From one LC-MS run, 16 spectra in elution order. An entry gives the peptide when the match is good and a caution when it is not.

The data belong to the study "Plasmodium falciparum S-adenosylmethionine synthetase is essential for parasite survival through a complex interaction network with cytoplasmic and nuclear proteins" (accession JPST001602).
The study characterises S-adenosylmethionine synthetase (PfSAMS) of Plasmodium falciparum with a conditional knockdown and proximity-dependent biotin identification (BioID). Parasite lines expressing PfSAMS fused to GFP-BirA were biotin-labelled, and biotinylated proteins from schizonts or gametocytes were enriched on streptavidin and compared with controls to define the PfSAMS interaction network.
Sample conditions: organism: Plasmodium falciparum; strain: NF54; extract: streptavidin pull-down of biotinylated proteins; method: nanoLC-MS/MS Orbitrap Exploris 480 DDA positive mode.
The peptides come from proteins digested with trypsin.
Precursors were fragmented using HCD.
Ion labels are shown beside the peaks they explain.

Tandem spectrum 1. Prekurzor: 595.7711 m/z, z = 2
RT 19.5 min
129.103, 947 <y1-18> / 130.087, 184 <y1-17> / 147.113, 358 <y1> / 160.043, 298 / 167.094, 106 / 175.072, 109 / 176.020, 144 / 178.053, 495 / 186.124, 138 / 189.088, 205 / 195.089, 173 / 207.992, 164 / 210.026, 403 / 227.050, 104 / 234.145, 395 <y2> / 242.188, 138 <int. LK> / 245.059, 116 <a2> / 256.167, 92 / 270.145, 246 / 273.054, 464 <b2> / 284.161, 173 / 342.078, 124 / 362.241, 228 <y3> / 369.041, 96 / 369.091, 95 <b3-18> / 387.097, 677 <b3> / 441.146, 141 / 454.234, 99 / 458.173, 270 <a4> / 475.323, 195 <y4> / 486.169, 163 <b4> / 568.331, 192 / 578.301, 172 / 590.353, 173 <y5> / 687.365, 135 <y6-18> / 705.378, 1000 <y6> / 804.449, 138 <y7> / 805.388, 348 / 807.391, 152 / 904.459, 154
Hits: {"C(pyrocam)ENVDDLKSK": 0.75}

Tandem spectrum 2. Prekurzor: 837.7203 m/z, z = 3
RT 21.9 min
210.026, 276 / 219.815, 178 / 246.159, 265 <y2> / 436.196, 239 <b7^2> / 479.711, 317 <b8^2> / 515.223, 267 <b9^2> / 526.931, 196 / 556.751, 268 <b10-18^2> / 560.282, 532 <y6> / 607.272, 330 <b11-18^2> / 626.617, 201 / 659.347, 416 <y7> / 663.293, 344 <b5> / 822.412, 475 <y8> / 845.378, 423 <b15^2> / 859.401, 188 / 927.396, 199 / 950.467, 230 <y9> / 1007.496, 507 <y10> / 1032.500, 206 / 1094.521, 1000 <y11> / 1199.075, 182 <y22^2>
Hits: {"NNYRN(deam)AHSATTWSGQYVGGAEAR": 0.50, "NN(deam)YRNAHSATTWSGQYVGGAEAR": 0.25, "N(deam)NYRNAHSATTWSGQYVGGAEAR": 0.20}

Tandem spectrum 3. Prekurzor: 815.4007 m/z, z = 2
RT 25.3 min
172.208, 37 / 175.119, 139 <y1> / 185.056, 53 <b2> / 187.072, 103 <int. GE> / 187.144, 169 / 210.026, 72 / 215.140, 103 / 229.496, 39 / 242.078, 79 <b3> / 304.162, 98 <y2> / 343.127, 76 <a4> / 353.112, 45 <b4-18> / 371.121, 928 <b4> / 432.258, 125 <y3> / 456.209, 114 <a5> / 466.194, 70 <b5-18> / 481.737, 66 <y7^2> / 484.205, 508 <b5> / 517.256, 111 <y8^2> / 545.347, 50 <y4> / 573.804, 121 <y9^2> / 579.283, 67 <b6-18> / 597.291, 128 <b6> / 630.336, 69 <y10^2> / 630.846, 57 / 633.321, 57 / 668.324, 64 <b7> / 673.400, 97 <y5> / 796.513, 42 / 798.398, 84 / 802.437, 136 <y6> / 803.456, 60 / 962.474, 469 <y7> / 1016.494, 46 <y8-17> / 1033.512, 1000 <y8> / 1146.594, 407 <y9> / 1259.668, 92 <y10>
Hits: {"SN(-nh3)GELLAC(cam)EQIKER": 0.70}

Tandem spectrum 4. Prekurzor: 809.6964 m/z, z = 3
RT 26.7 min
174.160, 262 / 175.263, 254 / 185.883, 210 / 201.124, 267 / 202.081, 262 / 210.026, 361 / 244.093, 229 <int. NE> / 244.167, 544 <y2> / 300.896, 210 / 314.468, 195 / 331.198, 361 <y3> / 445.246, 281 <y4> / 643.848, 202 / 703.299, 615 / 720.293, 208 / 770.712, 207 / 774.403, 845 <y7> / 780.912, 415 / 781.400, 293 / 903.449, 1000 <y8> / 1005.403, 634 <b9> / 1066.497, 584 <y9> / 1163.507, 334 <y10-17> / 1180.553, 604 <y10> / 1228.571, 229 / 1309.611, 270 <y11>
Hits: {"GNKDTNEMDLENYEDTLNSPK": 0.90}

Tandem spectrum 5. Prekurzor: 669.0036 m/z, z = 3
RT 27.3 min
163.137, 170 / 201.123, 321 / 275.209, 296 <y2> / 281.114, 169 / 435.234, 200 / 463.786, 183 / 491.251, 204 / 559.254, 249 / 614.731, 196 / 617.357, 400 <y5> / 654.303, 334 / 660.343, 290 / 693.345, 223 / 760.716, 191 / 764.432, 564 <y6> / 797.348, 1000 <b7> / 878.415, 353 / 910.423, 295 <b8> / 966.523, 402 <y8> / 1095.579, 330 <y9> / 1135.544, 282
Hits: {"DTLHDTNIETTFLNDKK": 0.90}

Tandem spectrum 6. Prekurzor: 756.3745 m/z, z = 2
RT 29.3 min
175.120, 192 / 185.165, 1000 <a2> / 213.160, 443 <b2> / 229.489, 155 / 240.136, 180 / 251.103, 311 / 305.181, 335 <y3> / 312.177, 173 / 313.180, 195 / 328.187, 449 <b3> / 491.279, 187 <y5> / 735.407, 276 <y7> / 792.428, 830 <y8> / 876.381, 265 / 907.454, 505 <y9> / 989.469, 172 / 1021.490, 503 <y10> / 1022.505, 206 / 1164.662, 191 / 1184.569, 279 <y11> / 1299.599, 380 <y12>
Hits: {"VLDYNN(deam)GPFSVGTK": 0.99}

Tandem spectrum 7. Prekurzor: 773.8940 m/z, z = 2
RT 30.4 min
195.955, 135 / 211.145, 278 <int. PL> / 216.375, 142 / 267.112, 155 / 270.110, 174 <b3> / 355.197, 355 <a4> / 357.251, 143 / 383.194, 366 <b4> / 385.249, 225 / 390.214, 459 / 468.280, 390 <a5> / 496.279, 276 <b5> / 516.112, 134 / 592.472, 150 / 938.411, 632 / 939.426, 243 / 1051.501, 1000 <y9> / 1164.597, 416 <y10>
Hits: {"N(deam)GPLIIYENDNGVK": 0.85}

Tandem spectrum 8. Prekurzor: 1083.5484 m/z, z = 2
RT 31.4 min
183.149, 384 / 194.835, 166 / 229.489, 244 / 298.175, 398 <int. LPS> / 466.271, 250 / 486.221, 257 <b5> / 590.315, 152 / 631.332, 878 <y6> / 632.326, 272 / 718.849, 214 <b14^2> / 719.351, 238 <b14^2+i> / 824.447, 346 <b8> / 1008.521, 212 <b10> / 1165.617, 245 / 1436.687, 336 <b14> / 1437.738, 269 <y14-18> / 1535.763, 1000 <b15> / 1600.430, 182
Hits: {"SPSDVKPLPSPDTDVPLSSVE": 0.90}

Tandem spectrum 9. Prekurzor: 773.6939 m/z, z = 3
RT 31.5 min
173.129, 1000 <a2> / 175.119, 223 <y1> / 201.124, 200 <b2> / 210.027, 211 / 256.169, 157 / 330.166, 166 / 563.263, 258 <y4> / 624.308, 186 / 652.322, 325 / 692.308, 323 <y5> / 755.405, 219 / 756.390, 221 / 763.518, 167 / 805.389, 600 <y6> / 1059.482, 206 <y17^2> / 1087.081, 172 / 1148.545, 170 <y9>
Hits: {"SLYSNYQDKADDILEDC(cam)IR with an M+1 precursor": 0.90}

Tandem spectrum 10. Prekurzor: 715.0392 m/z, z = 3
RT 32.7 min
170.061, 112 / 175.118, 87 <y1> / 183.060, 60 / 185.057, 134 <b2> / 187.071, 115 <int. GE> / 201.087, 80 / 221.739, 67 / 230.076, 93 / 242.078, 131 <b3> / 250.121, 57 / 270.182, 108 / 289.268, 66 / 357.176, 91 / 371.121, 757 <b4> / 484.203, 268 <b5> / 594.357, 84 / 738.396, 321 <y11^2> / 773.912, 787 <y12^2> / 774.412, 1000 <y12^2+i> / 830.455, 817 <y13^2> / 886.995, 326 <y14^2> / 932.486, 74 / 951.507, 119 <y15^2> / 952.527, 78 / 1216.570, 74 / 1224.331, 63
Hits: {"SN(-nh3)GELLAC(cam)EQIKERFPLR": 0.40}

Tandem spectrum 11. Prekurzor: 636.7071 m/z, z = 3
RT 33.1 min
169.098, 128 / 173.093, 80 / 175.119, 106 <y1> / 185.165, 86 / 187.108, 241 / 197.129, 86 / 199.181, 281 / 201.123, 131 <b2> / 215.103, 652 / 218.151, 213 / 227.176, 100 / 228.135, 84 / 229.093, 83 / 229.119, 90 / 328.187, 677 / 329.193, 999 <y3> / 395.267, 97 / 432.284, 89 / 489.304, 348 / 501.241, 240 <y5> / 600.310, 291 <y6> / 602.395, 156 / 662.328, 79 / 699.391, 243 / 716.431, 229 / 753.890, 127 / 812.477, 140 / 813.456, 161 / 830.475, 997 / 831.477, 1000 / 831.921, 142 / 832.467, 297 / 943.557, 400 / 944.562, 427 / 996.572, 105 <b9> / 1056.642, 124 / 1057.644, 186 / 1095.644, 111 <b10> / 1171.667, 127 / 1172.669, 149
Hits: {"ISKEQITPVVLVVGDPGR with an M+1 precursor": 0.90}

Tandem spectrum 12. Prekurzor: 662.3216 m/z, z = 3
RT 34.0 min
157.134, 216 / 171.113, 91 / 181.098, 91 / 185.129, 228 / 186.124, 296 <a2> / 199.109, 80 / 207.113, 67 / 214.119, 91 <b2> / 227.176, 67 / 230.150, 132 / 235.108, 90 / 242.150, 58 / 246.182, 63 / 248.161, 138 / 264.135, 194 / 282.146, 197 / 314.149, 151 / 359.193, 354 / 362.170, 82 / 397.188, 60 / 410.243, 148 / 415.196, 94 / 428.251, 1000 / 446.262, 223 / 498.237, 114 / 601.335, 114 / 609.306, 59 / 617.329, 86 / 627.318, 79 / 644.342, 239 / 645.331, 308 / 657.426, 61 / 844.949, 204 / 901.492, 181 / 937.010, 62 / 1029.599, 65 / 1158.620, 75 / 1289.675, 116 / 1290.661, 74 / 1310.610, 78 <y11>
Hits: {"NVVDFVFDDDNKVC(cam)GIK with an M+1 precursor": 0.50}

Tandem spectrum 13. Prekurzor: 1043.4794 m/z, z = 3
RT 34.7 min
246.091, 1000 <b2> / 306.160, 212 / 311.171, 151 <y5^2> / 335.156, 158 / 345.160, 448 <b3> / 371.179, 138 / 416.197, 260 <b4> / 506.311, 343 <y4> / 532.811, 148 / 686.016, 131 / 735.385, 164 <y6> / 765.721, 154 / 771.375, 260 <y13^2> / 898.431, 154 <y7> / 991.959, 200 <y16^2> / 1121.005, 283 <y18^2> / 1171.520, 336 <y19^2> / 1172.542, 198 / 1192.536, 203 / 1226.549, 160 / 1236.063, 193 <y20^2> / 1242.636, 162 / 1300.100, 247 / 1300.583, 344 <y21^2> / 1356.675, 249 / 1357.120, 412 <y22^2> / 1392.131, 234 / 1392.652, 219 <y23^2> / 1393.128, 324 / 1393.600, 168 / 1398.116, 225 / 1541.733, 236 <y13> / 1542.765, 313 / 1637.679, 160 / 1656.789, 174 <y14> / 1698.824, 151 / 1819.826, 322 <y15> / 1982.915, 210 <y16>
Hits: {"MNVALEQ(deam)TEEYYDGELTDKYNDAFIR": 0.65, "MNVALEQTEEYYDGELTDKYNDAFIR with an M+1 precursor": 0.35}

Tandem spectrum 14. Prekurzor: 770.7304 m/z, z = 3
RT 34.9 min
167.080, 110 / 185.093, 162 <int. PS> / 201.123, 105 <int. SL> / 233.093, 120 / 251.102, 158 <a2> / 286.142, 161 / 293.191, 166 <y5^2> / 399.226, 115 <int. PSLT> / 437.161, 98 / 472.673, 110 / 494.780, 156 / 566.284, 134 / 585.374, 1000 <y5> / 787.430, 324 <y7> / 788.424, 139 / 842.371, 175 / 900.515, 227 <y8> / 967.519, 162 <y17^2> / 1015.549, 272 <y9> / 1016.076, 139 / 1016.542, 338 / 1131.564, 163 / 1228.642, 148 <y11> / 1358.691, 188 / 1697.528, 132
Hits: {"YDPSLTFKENVDLSDPILSR with an M+1 precursor": 0.90}

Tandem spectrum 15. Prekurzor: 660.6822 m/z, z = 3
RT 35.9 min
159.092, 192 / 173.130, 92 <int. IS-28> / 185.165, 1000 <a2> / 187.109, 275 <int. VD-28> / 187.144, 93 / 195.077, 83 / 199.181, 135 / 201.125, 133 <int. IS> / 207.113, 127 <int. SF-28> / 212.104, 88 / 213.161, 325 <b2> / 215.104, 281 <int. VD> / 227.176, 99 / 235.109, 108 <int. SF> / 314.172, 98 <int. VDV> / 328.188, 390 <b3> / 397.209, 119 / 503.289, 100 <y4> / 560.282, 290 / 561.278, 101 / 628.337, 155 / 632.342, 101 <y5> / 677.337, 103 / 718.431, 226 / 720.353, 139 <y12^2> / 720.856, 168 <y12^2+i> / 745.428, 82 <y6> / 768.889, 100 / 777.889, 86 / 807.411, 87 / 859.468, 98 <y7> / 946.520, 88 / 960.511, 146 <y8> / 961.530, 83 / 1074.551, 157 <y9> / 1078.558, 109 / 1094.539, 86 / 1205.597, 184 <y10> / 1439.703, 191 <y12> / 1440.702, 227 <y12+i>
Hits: {"IVDVISFMNTNLENNKK with an M+1 precursor": 0.99}

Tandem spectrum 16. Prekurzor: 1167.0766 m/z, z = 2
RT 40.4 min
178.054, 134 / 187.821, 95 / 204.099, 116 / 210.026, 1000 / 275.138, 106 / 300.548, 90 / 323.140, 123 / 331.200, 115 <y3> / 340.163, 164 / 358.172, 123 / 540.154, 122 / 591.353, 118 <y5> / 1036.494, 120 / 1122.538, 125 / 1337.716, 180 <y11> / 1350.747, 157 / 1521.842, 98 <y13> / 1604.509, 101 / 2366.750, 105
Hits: {"MYNC(cam)ELAIYNNEIIFISPK with an M+1 precursor": 0.60}